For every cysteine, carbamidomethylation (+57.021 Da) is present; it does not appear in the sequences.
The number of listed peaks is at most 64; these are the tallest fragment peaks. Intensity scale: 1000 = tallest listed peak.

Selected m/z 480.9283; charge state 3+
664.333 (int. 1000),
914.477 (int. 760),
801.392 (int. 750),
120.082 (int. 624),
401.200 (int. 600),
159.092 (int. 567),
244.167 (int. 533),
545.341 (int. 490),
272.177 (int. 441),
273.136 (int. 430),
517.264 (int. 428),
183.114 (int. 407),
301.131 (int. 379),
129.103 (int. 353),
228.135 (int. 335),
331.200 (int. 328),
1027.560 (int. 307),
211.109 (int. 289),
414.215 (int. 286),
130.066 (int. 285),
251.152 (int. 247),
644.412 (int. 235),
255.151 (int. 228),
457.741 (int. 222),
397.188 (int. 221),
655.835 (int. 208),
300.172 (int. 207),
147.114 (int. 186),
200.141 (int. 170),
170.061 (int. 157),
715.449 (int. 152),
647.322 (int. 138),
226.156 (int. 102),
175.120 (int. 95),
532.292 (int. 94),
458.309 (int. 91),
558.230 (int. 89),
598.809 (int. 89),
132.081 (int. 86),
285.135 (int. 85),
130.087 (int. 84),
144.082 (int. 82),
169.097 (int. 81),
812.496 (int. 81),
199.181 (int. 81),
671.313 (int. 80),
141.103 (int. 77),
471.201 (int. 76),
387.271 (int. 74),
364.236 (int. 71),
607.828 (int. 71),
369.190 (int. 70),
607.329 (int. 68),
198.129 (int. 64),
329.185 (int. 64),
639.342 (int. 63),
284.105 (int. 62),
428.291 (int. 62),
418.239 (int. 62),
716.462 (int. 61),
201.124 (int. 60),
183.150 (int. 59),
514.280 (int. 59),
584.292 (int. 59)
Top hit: LNWLLHFGESPK, confident, 99%
Molecular formula: C69H101N17O17
Calculated monoisotopic mass: 1439.7561 Da
Mass error: +4.8 ppm
Bonds covered: 9 of 11
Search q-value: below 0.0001
Neutral mass: 1439.763 Da
Order not shown by the fragments: L1-N2, G8-E9
Assigned peaks: y6 664.333, y8 914.477, y7 801.392, F immonium 120.082, y7^2 401.200, W immonium 159.092, y2 244.167, internal WL-CO 272.177, internal NW-CO 273.136, y5 517.264, internal NW 301.131, y1-H2O 129.103, b2 228.135, y3 331.200, y9 1027.560, b2-NH3 211.109, b3 414.215, internal LH 251.152, y8^2 457.741, b3-NH3 397.188, y11-NH3^2 655.835, internal WL 300.172, y1 147.114, a2 200.141, y2-H2O 226.156, y10-NH3^2 598.809, internal HF 285.135, y1-NH3 130.087, internal HFGE 471.201, internal LLH 364.236, y10^2 isotope 607.828, y10^2 607.329, y9^2 514.280

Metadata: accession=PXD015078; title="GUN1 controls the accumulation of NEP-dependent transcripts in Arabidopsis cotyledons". Taxonomy: Arabidopsis thaliana. Recorded for this sample: strain: Col-0; genotype: wild type; material: seedlings (cotyledons); treatment: none (no lincomycin); time: 6 days after sowing; extract: soluble protein fraction. The peptides result from digestion with trypsin. Measured on Q Exactive.